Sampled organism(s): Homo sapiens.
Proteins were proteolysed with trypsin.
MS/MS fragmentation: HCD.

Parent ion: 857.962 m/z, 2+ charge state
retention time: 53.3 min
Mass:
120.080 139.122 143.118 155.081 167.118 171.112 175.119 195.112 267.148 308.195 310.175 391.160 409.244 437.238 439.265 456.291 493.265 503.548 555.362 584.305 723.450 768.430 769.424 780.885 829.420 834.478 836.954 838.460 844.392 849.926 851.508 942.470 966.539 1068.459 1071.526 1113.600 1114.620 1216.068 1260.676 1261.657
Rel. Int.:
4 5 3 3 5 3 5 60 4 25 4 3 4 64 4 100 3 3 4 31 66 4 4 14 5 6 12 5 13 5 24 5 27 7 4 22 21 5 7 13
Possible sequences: {"[Acetyl]-LGLEFFDQPAVPLAR": "99%"}
PTMs: acetylation on the N-terminus; Molecular formula: C81H123N19O22; Monoisotopic mass: 1713.9090 Da; Protein match: DNA-3-methyladenine glycosylase (MPG, P29372); Organism: Homo sapiens; Residues the ladder does not order: L1-E4, P9-A10, P12-A14
Fragment ions: 175.12 = y1, 456.29 = y4, 555.36 = y5, 723.45 = y7, 851.51 = y8, 966.54 = y9, 1113.60 = y10, 1260.68 = y11, 439.27 = y4-17, 834.48 = y8-17, 195.11 = b2-18, 308.20 = b3-18, 437.24 = b4-18, 584.31 = b5-18, 1071.53 = b9-18, 143.12 = internal GL-28, 171.11 = internal GL, 391.16 = internal FDQ, 120.08 = F immonium